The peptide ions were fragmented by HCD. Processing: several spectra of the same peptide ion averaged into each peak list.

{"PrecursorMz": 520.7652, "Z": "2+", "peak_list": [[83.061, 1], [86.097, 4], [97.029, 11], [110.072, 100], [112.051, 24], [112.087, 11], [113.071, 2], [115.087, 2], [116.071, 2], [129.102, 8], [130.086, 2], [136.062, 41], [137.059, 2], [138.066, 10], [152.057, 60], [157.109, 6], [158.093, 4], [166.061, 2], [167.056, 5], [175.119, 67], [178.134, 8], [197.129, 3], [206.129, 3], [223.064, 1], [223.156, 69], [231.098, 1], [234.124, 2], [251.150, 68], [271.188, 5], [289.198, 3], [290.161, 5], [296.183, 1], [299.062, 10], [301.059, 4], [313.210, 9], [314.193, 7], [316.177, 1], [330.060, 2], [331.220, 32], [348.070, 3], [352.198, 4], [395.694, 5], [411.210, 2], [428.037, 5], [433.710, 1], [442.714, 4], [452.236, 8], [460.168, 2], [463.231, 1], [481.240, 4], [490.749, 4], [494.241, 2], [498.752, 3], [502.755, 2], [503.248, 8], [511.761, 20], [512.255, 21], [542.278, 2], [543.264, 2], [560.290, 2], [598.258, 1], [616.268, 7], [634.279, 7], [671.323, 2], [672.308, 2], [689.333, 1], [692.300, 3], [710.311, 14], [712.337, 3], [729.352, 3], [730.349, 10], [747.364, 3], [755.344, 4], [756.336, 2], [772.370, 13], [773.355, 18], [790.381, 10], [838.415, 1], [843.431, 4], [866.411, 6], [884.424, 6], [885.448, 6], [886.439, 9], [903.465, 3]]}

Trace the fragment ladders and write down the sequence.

Since the precursor at m/z 520.7652 has charge 2+, its neutral mass is 1039.516 Da.

Start at 19.018 (water plus a proton) and follow the y series from the C-terminus:
y1 175.119: +156.101 = R
y2 331.220: +156.101 = R
y4 560.290: +229.070 = a gap that could be D + N
y5 689.333: +129.043 = E
y6 790.381: +101.048 = T
y7 903.465: +113.084 = L/I
How far from the last y ion to MH+? 137.06 = H

b ladder, read from the N-terminal end, beginning with a proton (1.007):
b2 251.150: +250.143 = a gap that could be H + L/I
b3 352.198: +101.048 = T
b4 481.240: +129.042 = E
b6 710.311: +229.071 = a gap that could be D + N
b7 866.411: +156.100 = R
Mass difference, last b ion to MH+ minus H2O: 156.10 = R

What the steps support is HLTE<gap 229.071>RR; they leave the rest open. L stands for leucine or isoleucine, which have the same mass.

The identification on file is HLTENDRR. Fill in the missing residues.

ND accounts for the 229.071 gap (calc. 229.070).
Whole peptide: calculated 1039.516 Da, measured 1039.516.

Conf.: very strong
Marked peaks:
imm. L/I: 86.097
imm. H: 110.072
imm. R-NH3: 112.087
y1-H2O: 157.109
y1-NH3: 158.093
y1: 175.119
a2: 223.156
internal TE: 231.098
b2: 251.150
y2-H2O: 313.210
y2-NH3: 314.193
y2: 331.220
b3: 352.198
y6^2: 395.694
b7^2: 433.710
y7^2: 452.236
internal TEND: 460.168
b4-H2O: 463.231
b4: 481.240
p-H2O^2: 511.761
p-NH3^2: 512.255
y4-H2O: 542.278
y4-NH3: 543.264
y4: 560.290
y5-H2O: 671.323
y5-NH3: 672.308
y5: 689.333
b6-H2O: 692.300
b6: 710.311
y6-H2O: 772.370
y6-NH3: 773.355
y6: 790.381
a7: 838.415
b7: 866.411
y7-H2O: 885.448
y7-NH3: 886.439
y7: 903.465